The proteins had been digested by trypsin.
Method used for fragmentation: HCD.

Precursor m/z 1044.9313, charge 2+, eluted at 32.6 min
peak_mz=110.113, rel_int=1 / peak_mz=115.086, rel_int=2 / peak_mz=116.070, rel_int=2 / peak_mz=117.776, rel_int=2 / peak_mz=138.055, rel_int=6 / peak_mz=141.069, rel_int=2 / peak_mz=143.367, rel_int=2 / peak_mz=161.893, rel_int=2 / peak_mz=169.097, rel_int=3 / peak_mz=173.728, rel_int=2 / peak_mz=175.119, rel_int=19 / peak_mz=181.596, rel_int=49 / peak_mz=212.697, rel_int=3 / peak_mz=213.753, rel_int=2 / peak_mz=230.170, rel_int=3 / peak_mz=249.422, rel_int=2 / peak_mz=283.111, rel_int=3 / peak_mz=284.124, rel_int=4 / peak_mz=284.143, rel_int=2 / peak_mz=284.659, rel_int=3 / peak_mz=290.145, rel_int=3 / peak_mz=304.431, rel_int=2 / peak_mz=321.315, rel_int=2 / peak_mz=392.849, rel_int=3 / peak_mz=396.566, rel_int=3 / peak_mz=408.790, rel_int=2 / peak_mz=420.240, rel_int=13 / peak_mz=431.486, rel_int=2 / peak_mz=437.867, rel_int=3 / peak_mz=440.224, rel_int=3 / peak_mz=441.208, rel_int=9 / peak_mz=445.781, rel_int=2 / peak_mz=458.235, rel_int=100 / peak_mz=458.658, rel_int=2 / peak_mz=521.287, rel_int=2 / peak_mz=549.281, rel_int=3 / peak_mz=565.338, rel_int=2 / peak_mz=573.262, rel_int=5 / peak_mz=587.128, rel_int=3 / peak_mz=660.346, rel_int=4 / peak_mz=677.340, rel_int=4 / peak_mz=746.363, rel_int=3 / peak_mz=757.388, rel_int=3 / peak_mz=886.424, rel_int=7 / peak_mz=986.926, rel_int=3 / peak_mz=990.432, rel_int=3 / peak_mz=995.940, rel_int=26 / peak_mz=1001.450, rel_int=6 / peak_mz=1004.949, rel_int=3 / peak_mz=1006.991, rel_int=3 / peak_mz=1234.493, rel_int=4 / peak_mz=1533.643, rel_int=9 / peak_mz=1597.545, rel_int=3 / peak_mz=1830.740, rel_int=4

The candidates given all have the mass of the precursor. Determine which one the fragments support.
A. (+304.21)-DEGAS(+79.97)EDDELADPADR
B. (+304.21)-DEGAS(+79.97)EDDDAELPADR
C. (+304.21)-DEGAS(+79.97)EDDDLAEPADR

The answer is A, (+304.21)-DEGAS(+79.97)EDDELADPADR. b and y ions that find a matching peak: 10 for A, 8 for B and 8 for C.

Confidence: very strong, 99%
Explained peaks: 169.097 (internal PA) | 175.119 (y(1)) | 284.124 (internal ADP) | 290.145 (y(2)) | 420.240 (b(1)) | 440.224 (y(4)-H2O) | 441.208 (y(4)-NH3) | 458.235 (y(4)) | 521.287 (a(2)) | 549.281 (b(2)) | 573.262 (y(5)) | 677.340 (b(4)) | 746.363 (b(5)-H3PO4) | 757.388 (y(7)) | 886.424 (y(8)) | 990.432 (b(7)-H3PO4) | 995.940 (prec-H3PO4²⁺) | 1001.450 (y(9)) | 1234.493 (b(9)-H3PO4) | 1533.643 (b(12)-H3PO4)